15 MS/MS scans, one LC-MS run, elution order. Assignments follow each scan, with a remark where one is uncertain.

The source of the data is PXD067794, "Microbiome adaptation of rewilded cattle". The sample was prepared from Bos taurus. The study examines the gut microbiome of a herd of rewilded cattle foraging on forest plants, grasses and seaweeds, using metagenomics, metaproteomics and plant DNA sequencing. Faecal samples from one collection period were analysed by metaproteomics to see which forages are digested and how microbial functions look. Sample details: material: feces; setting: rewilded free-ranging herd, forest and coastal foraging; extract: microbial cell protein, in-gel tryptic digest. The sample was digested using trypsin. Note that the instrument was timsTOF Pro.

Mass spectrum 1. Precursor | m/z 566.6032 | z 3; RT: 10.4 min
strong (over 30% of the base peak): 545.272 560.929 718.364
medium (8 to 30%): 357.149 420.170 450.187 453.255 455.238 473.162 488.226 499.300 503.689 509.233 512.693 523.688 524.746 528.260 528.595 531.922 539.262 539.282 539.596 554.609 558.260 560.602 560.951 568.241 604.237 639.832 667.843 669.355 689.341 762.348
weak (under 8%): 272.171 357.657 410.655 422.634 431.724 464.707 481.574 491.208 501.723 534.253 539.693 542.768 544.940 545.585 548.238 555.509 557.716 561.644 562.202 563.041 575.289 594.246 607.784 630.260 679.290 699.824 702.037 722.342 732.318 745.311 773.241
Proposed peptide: DM(ox)TGKEDSYRGPAVR
Assignment confidence: 0.90
Could also be: none
Mods: oxidation on M2; Matched intensity: 39%
Ion assignments:
ion	m/z
y8²⁺	453.26
y5	499.30
y14³⁺	528.26
y14³⁺ isotope	528.60
precursor-CH4SO³⁺	545.27
precursor-H2O³⁺	560.60
precursor-NH3³⁺	560.93
y10²⁺	575.29
y12²⁺	667.84
y13²⁺	718.36
b14²⁺	762.35

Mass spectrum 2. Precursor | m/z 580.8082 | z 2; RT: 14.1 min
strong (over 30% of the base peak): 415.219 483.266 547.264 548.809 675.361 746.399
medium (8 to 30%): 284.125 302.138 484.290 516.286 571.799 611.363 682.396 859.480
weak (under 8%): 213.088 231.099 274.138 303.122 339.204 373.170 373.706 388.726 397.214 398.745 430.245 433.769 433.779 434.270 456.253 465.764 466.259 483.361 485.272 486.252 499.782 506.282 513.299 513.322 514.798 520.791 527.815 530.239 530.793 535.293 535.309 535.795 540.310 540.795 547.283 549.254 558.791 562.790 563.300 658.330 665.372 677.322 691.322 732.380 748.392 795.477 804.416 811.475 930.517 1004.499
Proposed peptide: (ac)-STALAKPQM(ox)R
Assignment confidence: 0.99
Could also be: none
Mods: acetylation on the N-terminus and oxidation on M9; Matched intensity: 84%; Organism: Bos taurus
Ion assignments:
ion	m/z
b2-H2O	213.09
b2	231.10
a3	274.14
b3-H2O	284.13
b3	302.14
y6²⁺	373.71
b4-H2O	397.21
b4	415.22
y7²⁺	430.25
y8²⁺	465.76
y4-CH4SO	483.27
y9-CH4SO²⁺	484.29
b5	486.25
y9²⁺	516.29
y4-NH3	530.24
y4	547.26
precursor-CH4SO²⁺	548.81
precursor-H2O²⁺	571.80
y5-CH4SO	611.36
y5-NH3	658.33
y5	675.36
y6-CH4SO	682.40
y6	746.40
y7	859.48
y8	930.52

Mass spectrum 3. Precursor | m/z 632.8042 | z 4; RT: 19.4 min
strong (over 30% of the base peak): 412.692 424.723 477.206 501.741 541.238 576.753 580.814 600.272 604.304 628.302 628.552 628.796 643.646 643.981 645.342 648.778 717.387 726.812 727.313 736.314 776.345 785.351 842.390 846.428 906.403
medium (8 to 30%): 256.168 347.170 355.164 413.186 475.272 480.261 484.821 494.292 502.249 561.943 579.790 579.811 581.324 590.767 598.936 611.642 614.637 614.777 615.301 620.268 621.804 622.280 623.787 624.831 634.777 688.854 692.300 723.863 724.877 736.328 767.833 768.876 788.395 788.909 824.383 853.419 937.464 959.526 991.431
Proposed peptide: RAEAGDSHEQASGSSVLELEKGDR
Assignment confidence: 0.99
Could also be: none
Mods: none; Matched intensity: 58%
Ion assignments:
ion	m/z
y3	347.17
b8²⁺	412.69
b9²⁺	477.21
y8²⁺	480.26
b10²⁺	541.24
b11²⁺	576.75
b6	600.27
y5	604.30
y17³⁺	614.64
b12²⁺	620.27
precursor-H2O⁴⁺	628.30
precursor-NH3⁴⁺	628.55
y18³⁺	643.65
y18³⁺ isotope	643.98
y12²⁺	645.34
b13²⁺	648.78
y13²⁺	688.85
b14²⁺	692.30
y6	717.39
b15-H2O²⁺	726.81
b15-H2O²⁺ isotope	727.31
b16-H2O²⁺	776.35
b16²⁺	785.35
y15²⁺	788.40
y7	846.43
b18²⁺	906.40
y8	959.53

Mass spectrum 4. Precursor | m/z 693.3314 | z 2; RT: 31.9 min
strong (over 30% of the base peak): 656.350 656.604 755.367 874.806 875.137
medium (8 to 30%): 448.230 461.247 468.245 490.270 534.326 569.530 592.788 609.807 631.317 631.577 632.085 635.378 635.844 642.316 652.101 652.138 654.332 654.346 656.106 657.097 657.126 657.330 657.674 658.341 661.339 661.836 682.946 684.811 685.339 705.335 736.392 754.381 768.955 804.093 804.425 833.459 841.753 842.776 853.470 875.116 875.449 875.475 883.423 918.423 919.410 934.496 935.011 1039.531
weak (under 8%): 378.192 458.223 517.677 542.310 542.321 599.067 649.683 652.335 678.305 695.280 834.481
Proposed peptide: (pyro)-QDKIYFM(ox)AGASR
Assignment confidence: 0.90
Could also be: none
Mods: cyclisation to pyroglutamate on the N-terminus and oxidation on M7; Matched intensity: 6%; Organism: Bos taurus
Ion assignments:
ion	m/z
y5	461.25
b4	468.25
b5	631.32
precursor-NH3²⁺	684.81
y8	918.42

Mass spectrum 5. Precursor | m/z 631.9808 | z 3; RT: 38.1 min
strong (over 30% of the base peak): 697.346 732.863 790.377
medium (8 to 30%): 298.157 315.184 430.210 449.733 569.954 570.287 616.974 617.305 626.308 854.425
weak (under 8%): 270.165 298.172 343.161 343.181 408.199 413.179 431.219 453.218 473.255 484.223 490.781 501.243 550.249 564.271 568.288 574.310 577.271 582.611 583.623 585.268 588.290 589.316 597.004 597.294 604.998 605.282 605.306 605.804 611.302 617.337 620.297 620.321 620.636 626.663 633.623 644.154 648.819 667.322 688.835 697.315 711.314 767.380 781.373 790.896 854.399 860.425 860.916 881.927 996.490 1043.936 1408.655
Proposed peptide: WKDAPSPVDAAFRYDR
Assignment confidence: 0.99
Could also be: none
Mods: none; Matched intensity: 76%; Organism: Bos taurus
Ion assignments:
ion	m/z
b2-NH3	298.16
b2	315.18
b3-NH3	413.18
b3	430.21
y7²⁺	449.73
y3	453.22
a4	473.26
b4-NH3	484.22
b4	501.24
y15³⁺	569.95
y15³⁺ isotope	570.29
y10²⁺	605.31
y10²⁺ isotope	605.80
precursor-NH3³⁺	626.31
y11²⁺	648.82
b6-H2O	667.32
y12-NH3²⁺	688.84
y12²⁺	697.35
y13²⁺	732.86
y14-H2O²⁺	781.37
y14²⁺	790.38
y15²⁺	854.43
b15²⁺	860.43
b9	996.49

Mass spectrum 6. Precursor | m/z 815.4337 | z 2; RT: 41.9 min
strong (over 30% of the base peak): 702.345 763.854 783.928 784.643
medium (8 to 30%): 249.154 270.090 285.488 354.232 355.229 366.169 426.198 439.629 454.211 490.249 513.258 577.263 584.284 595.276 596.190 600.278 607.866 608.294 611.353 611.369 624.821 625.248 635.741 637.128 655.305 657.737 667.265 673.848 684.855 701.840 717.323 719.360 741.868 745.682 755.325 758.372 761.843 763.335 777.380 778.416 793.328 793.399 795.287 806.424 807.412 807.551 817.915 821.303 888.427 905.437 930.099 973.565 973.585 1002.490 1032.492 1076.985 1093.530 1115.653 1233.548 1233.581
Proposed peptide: IIGLGSSPQISM(ox)EGPK
Assignment confidence: 0.90
Could also be: none
Mods: oxidation on M12; Matched intensity: 21%; Organism: Bos taurus
Ion assignments:
ion	m/z
y5	577.26
y12-H2O²⁺	608.29
y14²⁺	702.35
y7	777.38
precursor-H2O²⁺	806.42
y8-NH3	888.43
y8	905.44
y9	1002.49
y12	1233.58

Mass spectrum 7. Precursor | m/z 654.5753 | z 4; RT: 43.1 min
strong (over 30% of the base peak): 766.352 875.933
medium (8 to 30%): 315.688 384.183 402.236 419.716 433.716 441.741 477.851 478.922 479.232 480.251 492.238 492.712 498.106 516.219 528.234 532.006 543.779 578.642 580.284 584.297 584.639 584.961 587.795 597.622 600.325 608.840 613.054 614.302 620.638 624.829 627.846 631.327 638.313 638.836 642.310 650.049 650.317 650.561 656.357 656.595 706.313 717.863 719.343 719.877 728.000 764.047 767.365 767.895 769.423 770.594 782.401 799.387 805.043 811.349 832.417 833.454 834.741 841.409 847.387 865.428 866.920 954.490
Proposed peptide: NGHAVTEGVSETSFLPKDDHSFLK
Assignment confidence: 0.90
Could also be: none
Mods: none; Matched intensity: 36%
Ion assignments:
ion	m/z
b5	479.23
y9²⁺	543.78
b6	580.28
y15³⁺	584.30
y10²⁺	600.33
precursor-NH3⁴⁺	650.32
b8	766.35
y13²⁺	767.90
y14²⁺	832.42
b9	865.43
y15-H2O²⁺	866.92
y15²⁺	875.93

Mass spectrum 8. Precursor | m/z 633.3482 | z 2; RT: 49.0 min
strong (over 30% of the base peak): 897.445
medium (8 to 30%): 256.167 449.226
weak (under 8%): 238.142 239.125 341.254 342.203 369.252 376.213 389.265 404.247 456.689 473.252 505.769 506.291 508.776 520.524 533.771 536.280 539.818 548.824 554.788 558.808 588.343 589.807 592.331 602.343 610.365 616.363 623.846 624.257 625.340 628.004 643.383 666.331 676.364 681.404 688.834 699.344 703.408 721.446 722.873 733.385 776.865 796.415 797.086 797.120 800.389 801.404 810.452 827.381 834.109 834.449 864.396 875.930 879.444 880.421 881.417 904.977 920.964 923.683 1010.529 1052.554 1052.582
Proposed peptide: GVVIPTYFGNAK
Assignment confidence: 0.90
Could also be: none
Mods: none; Matched intensity: 71%
Ion assignments:
ion	m/z
b3	256.17
a4	341.25
b4	369.25
y8²⁺	449.23
y9²⁺	505.77
y5	536.28
y6	699.34
y7	800.39
y8-H2O	879.44
y8-NH3	880.42
y8-NH3 isotope	881.42
y8	897.45
y9	1010.53

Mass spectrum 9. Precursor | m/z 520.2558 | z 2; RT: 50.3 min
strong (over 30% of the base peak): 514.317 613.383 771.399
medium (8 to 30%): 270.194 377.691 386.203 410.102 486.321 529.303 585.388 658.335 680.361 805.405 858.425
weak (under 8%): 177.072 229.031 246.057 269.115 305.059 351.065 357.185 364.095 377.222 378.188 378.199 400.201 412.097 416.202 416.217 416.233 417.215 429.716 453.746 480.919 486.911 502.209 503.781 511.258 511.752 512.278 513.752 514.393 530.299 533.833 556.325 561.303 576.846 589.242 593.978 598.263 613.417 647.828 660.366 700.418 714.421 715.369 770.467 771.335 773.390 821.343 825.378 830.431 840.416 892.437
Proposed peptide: FSFELPDGK
Assignment confidence: 0.90
Could also be: none
Mods: none; Matched intensity: 10%; Organism: Bos taurus
Ion assignments:
ion	m/z
y4	416.22
precursor-H2O²⁺	511.26
precursor-NH3²⁺	511.75
y5-NH3	512.28
y5	529.30
y6	658.34
y7	805.41
y8	892.44

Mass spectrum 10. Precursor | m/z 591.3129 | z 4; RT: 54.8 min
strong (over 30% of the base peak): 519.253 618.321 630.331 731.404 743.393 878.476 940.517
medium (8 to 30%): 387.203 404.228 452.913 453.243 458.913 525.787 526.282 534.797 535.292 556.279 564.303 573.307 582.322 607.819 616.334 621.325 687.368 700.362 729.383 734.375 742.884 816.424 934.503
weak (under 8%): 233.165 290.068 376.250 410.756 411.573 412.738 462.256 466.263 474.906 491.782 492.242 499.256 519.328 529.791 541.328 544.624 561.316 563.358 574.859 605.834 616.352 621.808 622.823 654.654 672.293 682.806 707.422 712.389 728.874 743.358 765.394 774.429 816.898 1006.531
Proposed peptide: WKRPTELFSNPQFIVDGATR
Assignment confidence: 0.90
Could also be: none
Mods: none; Matched intensity: 55%; Organism: Bos taurus
Ion assignments:
ion	m/z
y4-NH3	387.20
y4	404.23
b11³⁺	452.91
y5	519.25
b8²⁺	529.79
b13³⁺	544.62
b9-H2O²⁺	564.30
b9²⁺	573.31
b14³⁺	582.32
y6	618.32
b10-H2O²⁺	621.33
b10-NH3²⁺	621.81
b10²⁺	630.33
y7	731.40
b12-NH3²⁺	734.38
b12²⁺	742.88
b13²⁺	816.42
y8	878.48
y9	1006.53

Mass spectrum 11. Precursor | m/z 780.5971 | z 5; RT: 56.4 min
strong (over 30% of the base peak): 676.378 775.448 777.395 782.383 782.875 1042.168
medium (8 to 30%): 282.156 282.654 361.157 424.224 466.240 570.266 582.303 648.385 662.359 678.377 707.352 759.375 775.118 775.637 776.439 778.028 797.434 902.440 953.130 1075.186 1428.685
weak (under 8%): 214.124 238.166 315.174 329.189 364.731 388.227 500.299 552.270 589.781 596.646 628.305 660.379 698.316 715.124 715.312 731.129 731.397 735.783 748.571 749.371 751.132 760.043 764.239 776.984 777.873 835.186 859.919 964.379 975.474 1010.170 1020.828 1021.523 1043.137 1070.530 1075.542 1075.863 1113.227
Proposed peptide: HGGTIPIVPTAEFQDRISGASEKDIVHSGLAYTM(ox)ER
Assignment confidence: 0.60
Could also be: none
Ion assignments:
ion	m/z
b6²⁺	282.16
b8²⁺	388.23
b5	466.24
a7	648.39
b7	676.38
y5	715.31
b8	775.45
precursor-H2O⁵⁺	776.98
b15²⁺	782.38
y28³⁺	1042.17
y29³⁺	1075.19

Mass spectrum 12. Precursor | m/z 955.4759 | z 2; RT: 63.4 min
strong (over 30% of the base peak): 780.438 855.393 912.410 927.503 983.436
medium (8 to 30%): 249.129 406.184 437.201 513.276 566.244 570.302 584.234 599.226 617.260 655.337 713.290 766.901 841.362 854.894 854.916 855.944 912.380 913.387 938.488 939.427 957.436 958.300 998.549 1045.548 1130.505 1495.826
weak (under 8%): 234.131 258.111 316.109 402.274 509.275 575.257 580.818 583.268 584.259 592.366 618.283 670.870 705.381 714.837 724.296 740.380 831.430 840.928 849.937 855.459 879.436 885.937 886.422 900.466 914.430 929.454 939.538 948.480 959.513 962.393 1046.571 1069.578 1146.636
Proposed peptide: (pyro)-QLETEEQAAFPLGGPSPR
Assignment confidence: 0.90
Could also be: none
Mods: cyclisation to pyroglutamate on the N-terminus; Matched intensity: 45%; Organism: Bos taurus
Ion assignments:
ion	m/z
int. EQ	258.11
b4-H2O	437.20
int. PLGGPS	509.28
y5	513.28
b5-H2O	566.24
y6	570.30
b5	584.26
y13-NH3²⁺	655.34
b6	713.29
y8	780.44
b7	841.36
b8	912.38
y9	927.50
b9	983.44
y10	998.55
y11	1069.58
b10	1130.51

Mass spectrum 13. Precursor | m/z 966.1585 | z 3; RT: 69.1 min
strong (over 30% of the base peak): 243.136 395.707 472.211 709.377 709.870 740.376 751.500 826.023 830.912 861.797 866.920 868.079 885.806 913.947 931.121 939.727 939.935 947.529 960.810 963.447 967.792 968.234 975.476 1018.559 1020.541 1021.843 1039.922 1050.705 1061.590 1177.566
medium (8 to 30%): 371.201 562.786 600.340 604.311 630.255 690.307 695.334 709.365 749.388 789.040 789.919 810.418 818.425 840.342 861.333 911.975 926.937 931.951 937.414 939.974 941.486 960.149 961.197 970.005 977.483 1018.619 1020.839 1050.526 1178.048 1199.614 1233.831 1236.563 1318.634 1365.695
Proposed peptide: TGLSLKDM(ox)DLVEVNEAFAPQYLAVEK
Assignment confidence: 0.60
Could also be: none
Ion assignments:
ion	m/z
b13²⁺	709.37
y13²⁺	740.38
y14²⁺	789.92
b15²⁺	830.91
b17²⁺	939.97
y8	947.53
precursor-H2O³⁺	960.15
b18²⁺	975.48
y9	1018.56
b12	1318.63
y12	1365.70

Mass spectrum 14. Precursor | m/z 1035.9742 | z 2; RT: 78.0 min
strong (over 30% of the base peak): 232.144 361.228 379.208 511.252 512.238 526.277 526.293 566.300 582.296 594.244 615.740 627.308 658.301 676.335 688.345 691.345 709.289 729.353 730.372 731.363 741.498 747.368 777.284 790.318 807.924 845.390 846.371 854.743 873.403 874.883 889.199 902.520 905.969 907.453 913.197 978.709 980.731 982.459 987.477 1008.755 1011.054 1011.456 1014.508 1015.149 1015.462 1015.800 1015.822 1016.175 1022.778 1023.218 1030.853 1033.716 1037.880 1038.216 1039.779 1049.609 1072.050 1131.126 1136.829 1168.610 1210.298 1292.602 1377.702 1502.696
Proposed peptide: EQASLFAQM(ox)GFDGFFFGR
Assignment confidence: 0.90
Could also be: none
Mods: oxidation on M9; Matched intensity: 21%; Organism: Bos taurus
Ion assignments:
ion	m/z
y2	232.14
y3	379.21
b5-H2O	511.25
b5-NH3	512.24
y4	526.28
b6	676.34
b7-H2O	729.35
y6	730.37
b7	747.37
y7	845.39

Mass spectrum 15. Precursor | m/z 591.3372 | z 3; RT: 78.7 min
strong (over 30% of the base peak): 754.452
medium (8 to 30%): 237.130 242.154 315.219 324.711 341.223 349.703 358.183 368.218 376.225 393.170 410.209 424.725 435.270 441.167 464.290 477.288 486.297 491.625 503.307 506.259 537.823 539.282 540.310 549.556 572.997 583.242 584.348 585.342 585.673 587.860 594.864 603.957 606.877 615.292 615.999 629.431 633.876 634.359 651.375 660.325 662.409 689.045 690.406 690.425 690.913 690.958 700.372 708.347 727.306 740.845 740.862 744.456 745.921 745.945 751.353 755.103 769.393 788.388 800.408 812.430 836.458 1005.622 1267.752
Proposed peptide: TYQLVYFLDKILQK
Assignment confidence: 0.90
Could also be: none
Mods: none; Matched intensity: 29%
Ion assignments:
ion	m/z
y5²⁺	315.22
b3	393.17
int. VYF	410.21
b4	506.26
y9²⁺	584.35
precursor-H2O³⁺	585.34
precursor-NH3³⁺	585.67
y5	629.43
y10²⁺	633.88
y11²⁺	690.43
y6	744.46
y12-NH3²⁺	745.95
b6-NH3	751.35
y12²⁺	754.45